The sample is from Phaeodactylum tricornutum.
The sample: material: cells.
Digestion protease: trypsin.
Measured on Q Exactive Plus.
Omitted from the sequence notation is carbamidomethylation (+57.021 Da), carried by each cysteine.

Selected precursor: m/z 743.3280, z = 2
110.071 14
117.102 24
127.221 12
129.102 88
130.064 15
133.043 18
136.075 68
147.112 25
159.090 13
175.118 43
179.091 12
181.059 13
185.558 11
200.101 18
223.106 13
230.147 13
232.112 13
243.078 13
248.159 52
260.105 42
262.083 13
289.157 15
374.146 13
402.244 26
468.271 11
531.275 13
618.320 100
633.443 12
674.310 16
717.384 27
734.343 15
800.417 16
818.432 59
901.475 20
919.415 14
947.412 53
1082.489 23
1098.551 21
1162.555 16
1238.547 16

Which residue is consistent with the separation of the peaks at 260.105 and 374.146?
Delta = 114.041; match: asparagine (N) (residue mass 114.043).

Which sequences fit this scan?
VCNM(+15.99)M(+15.99)TVSELNR
Chance of being right: 99%

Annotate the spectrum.
618.320 [y5]; 818.432 [y7]; 175.118 [y1]; 260.105 [b2]; 717.384 [y6]; 402.244 [y3]; 133.043 [Imm-C(cam)]; 800.417 [y7-H2O]; 289.157 [y2]; 374.146 [b3]; 232.112 [a2]

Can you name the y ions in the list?
y1, y2, y3, y5, y6 and y7.

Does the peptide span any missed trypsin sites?
None present.